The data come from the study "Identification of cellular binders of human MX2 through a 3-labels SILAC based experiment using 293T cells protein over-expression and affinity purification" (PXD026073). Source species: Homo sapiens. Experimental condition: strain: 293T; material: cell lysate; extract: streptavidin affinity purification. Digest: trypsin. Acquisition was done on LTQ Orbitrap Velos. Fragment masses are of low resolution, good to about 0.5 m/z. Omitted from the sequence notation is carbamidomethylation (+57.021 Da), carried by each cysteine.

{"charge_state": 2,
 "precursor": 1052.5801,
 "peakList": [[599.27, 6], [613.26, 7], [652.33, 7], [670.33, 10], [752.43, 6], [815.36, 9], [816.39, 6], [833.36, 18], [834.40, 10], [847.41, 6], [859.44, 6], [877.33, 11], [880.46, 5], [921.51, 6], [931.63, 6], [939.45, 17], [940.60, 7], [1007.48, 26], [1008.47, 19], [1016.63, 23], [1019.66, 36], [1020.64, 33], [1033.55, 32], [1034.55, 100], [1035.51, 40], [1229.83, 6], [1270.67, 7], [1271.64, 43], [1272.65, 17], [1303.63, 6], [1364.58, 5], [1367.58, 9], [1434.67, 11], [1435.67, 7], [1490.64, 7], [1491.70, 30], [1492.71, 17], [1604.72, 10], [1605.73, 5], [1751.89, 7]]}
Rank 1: HSQFIGYPITLYLEK[Label:2H(4)]ER[Label:13C(6)] - possible; HSQFLGYPITLYLEK[Label:2H(4)]ER[Label:13C(6)] - possible
The sequence fits with Ile and with Leu.
Observed mass: 2103.146 Da
Annotated peaks (top candidate): b5 = 613.26; b6-H2O = 652.33; b6 = 670.33; b7-H2O = 815.36; b7 = 833.36; b7 13C = 834.40; y6 = 847.41; y15-H2O^2 = 931.63; y10 = 1271.64; y10 13C = 1272.65; y11 = 1434.67; y11 13C = 1435.67; y12 = 1491.70; y12 13C = 1492.71; y13 = 1604.72; y13 13C = 1605.73; y14 = 1751.89